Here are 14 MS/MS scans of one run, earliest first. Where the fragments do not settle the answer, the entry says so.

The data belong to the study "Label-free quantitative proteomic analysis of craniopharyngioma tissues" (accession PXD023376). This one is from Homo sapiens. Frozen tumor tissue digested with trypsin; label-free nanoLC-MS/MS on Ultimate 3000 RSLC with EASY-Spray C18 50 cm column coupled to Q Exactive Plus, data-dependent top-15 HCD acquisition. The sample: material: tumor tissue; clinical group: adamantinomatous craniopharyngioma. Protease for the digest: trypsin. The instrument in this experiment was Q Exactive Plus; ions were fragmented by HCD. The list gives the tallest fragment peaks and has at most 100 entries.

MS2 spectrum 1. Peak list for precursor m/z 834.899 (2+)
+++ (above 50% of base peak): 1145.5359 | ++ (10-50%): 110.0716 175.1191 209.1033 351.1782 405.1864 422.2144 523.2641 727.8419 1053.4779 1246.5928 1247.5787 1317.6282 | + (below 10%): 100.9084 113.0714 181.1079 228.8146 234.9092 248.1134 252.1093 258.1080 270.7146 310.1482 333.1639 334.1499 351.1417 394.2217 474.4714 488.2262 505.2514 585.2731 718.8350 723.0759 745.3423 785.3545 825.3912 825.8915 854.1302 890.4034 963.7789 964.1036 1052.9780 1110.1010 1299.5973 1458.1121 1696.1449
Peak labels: {"y1+": 175.1191, "y5+": 585.2731, "y8+": 890.4034, "y11+": 1145.5359, "y12+": 1246.5928, "y13+": 1317.6282, "y14++": 727.8419, "b3+": 351.1782, "b4+": 422.2144, "b5+": 523.2641, "y13-H2O+": 1299.5973, "y14-H2O++": 718.8350, "b3-H2O+": 333.1639, "b3-NH3+": 334.1499, "b4-NH3+": 405.1864, "b5-H2O+": 505.2514, "a4+": 394.2217, "prec-H2O++": 825.3912, "prec-NH3++": 825.8915, "int(HA-CO)": 181.1079, "int(HA)": 209.1033, "int(NH)": 252.1093, "immonium H": 110.0716}
Putative peptide: VNHATPSAAYAHSADR as its M+1 isotope
Probability correct: 90%
Protein: Alkaline phosphatase, tissue-nonspecific isozyme (ALPL, P05186)

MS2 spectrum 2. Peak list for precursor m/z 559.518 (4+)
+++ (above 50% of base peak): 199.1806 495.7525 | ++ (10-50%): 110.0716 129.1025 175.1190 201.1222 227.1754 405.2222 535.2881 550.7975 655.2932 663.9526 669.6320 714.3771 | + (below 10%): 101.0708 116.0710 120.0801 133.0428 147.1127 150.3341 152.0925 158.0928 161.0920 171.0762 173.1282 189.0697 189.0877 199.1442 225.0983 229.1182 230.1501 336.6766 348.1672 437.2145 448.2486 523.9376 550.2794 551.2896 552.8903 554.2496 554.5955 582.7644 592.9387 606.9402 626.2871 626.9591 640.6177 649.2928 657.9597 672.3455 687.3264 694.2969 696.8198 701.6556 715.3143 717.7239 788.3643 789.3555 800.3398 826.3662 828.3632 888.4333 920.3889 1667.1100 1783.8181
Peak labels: {"y1+": 175.1190, "y4+": 448.2486, "y5+": 535.2881, "y6+": 672.3455, "y6++": 336.6766, "y11++": 554.2496, "y12++": 582.7644, "b2+": 227.1754, "y1-NH3+": 158.0928, "a2+": 199.1806, "immonium H": 110.0716}
Putative peptide: LLSTDASHSRGSSSSSHSSSVR as its M+3 isotope
Probability correct: 90%
Protein: Collagen alpha-1(XVII) chain (COL17A1, Q9UMD9)

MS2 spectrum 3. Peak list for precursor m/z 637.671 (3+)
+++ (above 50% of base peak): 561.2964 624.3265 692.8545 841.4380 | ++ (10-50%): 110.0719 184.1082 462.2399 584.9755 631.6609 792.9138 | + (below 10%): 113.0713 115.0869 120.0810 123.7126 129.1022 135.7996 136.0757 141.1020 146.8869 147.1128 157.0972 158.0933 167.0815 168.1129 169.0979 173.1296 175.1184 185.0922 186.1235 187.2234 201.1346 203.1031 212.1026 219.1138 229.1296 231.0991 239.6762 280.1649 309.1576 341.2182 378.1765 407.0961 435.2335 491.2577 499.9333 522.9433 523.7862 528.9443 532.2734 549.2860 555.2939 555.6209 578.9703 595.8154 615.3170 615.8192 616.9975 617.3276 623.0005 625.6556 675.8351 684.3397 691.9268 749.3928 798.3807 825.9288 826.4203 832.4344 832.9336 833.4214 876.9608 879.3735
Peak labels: -
Putative peptide: none found

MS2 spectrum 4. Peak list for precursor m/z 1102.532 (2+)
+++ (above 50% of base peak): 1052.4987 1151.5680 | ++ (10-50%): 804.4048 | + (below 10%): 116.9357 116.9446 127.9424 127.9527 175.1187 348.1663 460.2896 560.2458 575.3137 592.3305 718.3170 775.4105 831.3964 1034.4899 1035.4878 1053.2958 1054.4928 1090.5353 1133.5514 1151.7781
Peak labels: -
Putative peptide: unidentified

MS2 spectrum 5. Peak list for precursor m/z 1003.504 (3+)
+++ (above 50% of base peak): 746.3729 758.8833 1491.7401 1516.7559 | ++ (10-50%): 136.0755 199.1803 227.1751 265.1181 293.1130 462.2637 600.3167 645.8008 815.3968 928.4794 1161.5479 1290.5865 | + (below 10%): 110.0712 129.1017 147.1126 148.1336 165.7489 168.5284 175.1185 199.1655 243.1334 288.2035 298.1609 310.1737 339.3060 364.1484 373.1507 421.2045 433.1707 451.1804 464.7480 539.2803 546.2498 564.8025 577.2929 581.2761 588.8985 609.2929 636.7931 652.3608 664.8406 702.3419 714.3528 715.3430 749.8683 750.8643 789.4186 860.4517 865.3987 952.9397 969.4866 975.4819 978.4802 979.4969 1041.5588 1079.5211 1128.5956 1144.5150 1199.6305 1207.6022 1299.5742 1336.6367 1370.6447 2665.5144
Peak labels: -
Putative peptide: not identified

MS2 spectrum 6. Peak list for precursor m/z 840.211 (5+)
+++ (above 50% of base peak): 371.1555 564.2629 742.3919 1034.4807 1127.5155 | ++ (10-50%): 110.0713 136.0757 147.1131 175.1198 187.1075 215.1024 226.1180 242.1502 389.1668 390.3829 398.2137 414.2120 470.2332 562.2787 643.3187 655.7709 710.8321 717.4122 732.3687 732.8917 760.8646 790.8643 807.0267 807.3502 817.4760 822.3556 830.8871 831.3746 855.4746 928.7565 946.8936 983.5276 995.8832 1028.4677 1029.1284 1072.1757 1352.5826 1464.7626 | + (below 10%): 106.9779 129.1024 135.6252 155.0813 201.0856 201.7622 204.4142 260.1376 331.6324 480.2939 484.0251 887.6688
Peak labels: {"y1+": 147.1131, "y3+": 398.2137, "y11++": 655.7709, "y14++": 831.3746, "y24+++": 928.7565, "y27+++": 1034.4807, "y28+++": 1072.1757, "b5+": 643.3187, "b6+": 742.3919, "b7+": 855.4746, "b8+": 983.5276, "y1-H2O+": 129.1024, "y14-H2O++": 822.3556, "immonium H": 110.0713, "immonium Y": 136.0757}
Putative peptide: HYQTLVIQLPGYPQHQTVTTTEITHHGTC[Carbamidomethyl]QDVN[Deamidated]HNK
Probability correct: 55%
Competing matches: HYQTLVIQLPGYPQHQTVTTTEITHHGTC[Carbamidomethyl]QDVNHNK as its M+1 isotope, 15%; HYQTLVIQLPGYPQHQTVTTTEITHHGTC[Carbamidomethyl]Q[Deamidated]DVNHNK, 10%; another sequence or form, 20%

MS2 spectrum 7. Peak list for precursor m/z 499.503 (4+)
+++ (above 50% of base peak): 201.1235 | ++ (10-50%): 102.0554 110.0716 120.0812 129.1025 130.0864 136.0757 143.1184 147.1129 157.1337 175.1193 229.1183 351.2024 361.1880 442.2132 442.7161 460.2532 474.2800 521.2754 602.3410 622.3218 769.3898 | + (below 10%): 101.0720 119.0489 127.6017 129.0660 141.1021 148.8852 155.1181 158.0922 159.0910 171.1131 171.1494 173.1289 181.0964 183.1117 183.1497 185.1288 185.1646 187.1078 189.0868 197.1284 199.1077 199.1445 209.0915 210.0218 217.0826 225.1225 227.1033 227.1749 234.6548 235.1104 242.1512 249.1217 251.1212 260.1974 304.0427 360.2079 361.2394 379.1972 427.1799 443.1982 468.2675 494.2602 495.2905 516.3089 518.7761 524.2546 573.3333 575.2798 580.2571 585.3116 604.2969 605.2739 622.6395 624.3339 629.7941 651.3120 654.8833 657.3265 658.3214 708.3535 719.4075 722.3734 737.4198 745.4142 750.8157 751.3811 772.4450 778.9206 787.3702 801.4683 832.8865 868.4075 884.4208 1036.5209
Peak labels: -
Putative peptide: no peptide assigned

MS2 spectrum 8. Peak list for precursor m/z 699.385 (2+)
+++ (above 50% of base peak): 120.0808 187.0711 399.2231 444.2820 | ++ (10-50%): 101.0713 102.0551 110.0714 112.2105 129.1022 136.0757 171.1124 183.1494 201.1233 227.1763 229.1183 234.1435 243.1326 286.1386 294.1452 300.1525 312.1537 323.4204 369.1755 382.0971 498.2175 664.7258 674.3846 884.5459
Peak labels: {"y2+": 234.1435, "b2+": 171.1124, "b3+": 286.1386, "b4+": 399.2231, "y1-H2O+": 129.1022, "immonium F": 120.0808}
Putative peptide: LGDLGLGRFFSSK as its M+1 isotope
Probability correct: 55%
Competing matches: another sequence or form, 45%

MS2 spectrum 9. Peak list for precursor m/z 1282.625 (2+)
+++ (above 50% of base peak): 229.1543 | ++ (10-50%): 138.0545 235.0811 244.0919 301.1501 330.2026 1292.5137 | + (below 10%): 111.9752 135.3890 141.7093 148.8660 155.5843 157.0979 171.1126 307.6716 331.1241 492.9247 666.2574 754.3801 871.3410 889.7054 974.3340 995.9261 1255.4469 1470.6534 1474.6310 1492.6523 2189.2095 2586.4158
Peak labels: {"y6+": 754.3801, "b2+": 244.0919, "b3+": 331.1241}
Putative peptide: QDSINAYNEPNSTKFVFMLSTR as its M+2 isotope
Probability correct: 55%
Competing matches: another sequence or form, 45%

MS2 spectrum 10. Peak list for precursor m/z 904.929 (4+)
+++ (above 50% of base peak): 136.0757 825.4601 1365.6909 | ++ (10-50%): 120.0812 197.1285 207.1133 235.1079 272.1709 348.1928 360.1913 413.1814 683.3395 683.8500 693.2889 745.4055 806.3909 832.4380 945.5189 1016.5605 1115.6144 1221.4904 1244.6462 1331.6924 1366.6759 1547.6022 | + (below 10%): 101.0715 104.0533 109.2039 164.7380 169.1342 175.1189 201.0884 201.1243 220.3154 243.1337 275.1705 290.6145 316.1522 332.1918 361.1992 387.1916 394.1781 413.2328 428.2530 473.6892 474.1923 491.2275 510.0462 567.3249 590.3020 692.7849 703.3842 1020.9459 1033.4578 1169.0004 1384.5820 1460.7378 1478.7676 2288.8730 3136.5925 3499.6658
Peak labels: {"y1+": 175.1189, "y2+": 272.1709, "y7+": 825.4601, "y7++": 413.2328, "y11+": 1365.6909, "y11++": 683.3395, "y12+": 1478.7676, "b10+": 1221.4904, "b11+": 1384.5820, "b12+": 1547.6022, "y12-H2O+": 1460.7378, "int(YPV)": 360.1913, "int(VYM)": 394.1781, "int(PWE)": 413.1814, "int(PVYM)": 491.2275, "int(PVYMV)": 590.3020, "int(PVYMVL)": 703.3842, "immonium Q": 101.0715, "immonium M": 104.0533, "immonium F": 120.0812, "immonium Y": 136.0757}
Putative peptide: MPQEQGQM[Oxidation]FQYYPVYMVLPWEQPQQTVPR as its M+2 isotope
Probability correct: 50%
Competing matches: M[Oxidation]PQEQGQMFQYYPVYMVLPWEQPQQTVPR as its M+2 isotope, 20%; MP[Oxidation]QEQGQMFQYYPVYMVLPWEQPQQTVPR as its M+2 isotope, 20%
These differ only in where the modification sits.
Protein: Odontogenic ameloblast-associated protein (ODAM, A1E959)

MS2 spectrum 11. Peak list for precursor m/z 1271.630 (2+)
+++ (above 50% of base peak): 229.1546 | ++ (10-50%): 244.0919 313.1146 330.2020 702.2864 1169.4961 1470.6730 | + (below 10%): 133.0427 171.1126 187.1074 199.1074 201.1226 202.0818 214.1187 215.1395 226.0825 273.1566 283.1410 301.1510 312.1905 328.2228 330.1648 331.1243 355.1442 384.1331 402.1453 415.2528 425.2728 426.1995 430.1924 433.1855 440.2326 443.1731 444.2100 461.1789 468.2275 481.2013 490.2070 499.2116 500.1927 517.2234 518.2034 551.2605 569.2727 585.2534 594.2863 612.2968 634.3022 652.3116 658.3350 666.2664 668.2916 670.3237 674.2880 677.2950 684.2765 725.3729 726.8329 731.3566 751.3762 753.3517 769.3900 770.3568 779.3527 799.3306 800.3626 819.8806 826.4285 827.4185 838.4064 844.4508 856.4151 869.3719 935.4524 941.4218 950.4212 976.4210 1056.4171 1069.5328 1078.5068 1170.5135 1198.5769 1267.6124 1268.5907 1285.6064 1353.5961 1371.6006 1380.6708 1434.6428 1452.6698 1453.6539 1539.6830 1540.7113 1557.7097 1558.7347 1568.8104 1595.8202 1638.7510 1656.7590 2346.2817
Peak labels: {"y2+": 229.1546, "y3+": 330.2020, "b3+": 202.0818, "b4+": 301.1510, "b5+": 461.1789, "b6+": 518.2034, "b8+": 702.2864, "b9+": 799.3306, "b11+": 1056.4171, "b12+": 1169.4961, "b14+": 1371.6006, "b15+": 1470.6730, "b16+": 1557.7097, "b17+": 1656.7590, "y3-H2O+": 312.1905, "y4-H2O+": 425.2728, "b4-H2O+": 283.1410, "b5-H2O+": 443.1731, "b6-H2O+": 500.1927, "b8-H2O+": 684.2765, "b14-H2O+": 1353.5961, "b15-H2O+": 1452.6698, "b16-H2O+": 1539.6830, "b17-H2O+": 1638.7510, "a4+": 273.1566, "a5+": 433.1855, "a6+": 490.2070, "a8+": 674.2880, "int(TP-CO)": 171.1126, "int(VS)": 187.1074, "int(TP)": 199.1074, "int(TV)": 201.1226, "int(VN)": 214.1187, "int(IT)": 215.1395, "int(NE-H2O)": 226.0825, "int(NE)": 244.0919, "int(NES-H2O)": 313.1146, "int(LLT)": 328.2228, "int(ESL)": 330.1648, "int(NES)": 331.1243, "int(PPC[Carbamidomethyl])": 355.1442, "int(C[Carbamidomethyl]GPS)": 402.1453, "int(ITTV)": 415.2528, "int(SVNE)": 430.1924, "int(NESL)": 444.2100, "int(PPC[Carbamidomethyl]I)": 468.2275, "int(PPC[Carbamidomethyl]IT)": 569.2727, "int(PSPPC[Carbamidomethyl]I)": 652.3116, "int(PPC[Carbamidomethyl]ITT)": 670.3237, "immonium C(cam)": 133.0427}
Putative peptide: SGGVC[Carbamidomethyl]GPSPPC[Carbamidomethyl]ITTVSVNESLLTPL
Probability correct: 99%

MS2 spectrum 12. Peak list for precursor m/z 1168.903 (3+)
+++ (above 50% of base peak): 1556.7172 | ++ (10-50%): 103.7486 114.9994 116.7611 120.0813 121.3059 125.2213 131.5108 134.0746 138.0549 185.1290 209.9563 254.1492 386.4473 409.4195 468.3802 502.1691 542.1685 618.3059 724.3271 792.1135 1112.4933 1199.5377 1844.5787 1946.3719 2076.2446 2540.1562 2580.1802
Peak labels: {"y6+": 724.3271, "y9+": 1112.4933, "y10+": 1199.5377, "y13+": 1556.7172, "immonium F": 120.0813}
Putative peptide: LIHGGQMLN[Deamidated]GLAGPTVMNAAPFLSTTWFSADER as its M+1 isotope
Probability correct: 45%
Competing matches: LIHGGQMLNGLAGPTVMN[Deamidated]AAPFLSTTWFSADER as its M+1 isotope, 10%; another sequence or form, 45%

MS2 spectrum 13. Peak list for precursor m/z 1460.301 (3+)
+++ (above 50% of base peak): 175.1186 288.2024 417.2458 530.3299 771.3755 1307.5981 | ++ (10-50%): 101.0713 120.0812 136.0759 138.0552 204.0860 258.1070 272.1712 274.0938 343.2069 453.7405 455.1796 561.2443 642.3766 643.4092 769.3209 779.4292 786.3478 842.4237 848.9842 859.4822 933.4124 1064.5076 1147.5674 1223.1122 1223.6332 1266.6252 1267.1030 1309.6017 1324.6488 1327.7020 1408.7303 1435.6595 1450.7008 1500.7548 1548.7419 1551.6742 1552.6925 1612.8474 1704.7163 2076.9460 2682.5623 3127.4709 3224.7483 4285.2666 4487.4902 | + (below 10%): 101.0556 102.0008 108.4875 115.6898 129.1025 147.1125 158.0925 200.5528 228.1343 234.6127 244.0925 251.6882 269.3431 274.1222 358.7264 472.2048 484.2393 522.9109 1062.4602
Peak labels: {"y1+": 175.1186, "y2+": 288.2024, "y3+": 417.2458, "y4+": 530.3299, "y5+": 643.4092, "y7+": 859.4822, "y9+": 1147.5674, "y10+": 1307.5981, "y11+": 1435.6595, "y12+": 1548.7419, "b2+": 244.0925, "b4+": 472.2048, "b6+": 786.3478, "b7+": 933.4124, "b8+": 1062.4602, "y1-NH3+": 158.0925, "b4-NH3+": 455.1796, "b6-NH3+": 769.3209, "a1+": 101.0713, "int(EQ)": 258.1070, "immonium F": 120.0812}
Putative peptide: QDVEQWFQ[Deamidated]AQSEGISLQDM[Oxidation]SC[Carbamidomethyl]SEELQC[Carbamidomethyl]C[Carbamidomethyl]QSEILELR as its M+1 isotope
Probability correct: 55%
Competing matches: QDVEQWFQAQSEGISLQDM[Oxidation]SC[Carbamidomethyl]SEELQC[Carbamidomethyl]C[Carbamidomethyl]QSEILELR as its M+2 isotope, 15%; QDVEQWFQAQ[Deamidated]SEGISLQDM[Oxidation]SC[Carbamidomethyl]SEELQC[Carbamidomethyl]C[Carbamidomethyl]QSEILELR as its M+1 isotope, 10%; QDVEQWFQAQSEGISLQ[Deamidated]DM[Oxidation]SC[Carbamidomethyl]SEELQC[Carbamidomethyl]C[Carbamidomethyl]QSEILELR as its M+1 isotope, 10%
The 1 Da shift has two readings: isotope or deamidation.
Protein: Keratin, type I cuticular Ha8 (KRT38, O76015)

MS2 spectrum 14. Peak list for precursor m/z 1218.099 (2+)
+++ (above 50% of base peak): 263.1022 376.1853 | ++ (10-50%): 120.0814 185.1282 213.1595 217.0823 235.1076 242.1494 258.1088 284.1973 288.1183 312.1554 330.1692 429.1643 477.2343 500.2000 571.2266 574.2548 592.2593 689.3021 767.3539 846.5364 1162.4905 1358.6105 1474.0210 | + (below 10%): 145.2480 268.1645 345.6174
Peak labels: -
Putative peptide: none found